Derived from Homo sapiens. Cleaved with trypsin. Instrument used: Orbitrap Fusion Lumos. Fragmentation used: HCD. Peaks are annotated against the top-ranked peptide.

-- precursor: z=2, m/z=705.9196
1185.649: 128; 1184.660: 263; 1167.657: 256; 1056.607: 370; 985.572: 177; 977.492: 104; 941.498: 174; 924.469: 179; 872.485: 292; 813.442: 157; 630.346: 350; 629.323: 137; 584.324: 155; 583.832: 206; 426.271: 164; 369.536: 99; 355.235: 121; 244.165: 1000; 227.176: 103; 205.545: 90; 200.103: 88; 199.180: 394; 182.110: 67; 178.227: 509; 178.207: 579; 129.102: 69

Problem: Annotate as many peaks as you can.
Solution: 129.102 [y1-H2O], 199.180 [a2], 200.103 [QA internal], 227.176 [b2], 244.165 [y2], 355.235 [b3], 426.271 [b4], 583.832 [y10-H2O^2+], 584.324 [y10-NH3^2+], 630.346 [y6], 872.485 [y7], 985.572 [y8], 1056.607 [y9], 1184.660 [y10]

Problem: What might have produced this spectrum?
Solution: IIQALK[GG]GTIDPK
Probability: 99%

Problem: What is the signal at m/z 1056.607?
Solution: m/z 1056.607 is identified as y9, representing the last 9 residues (ALKGTIDPK), charge 1+.

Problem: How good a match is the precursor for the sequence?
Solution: The m/z calculates to 705.9194, so the error is +0.3 ppm.

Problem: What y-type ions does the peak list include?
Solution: y2, y6, y7, y8, y9 and y10.

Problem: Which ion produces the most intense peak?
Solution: m/z 244.165 is due to y2, that is, the last 2 residues (PK), charge 1+.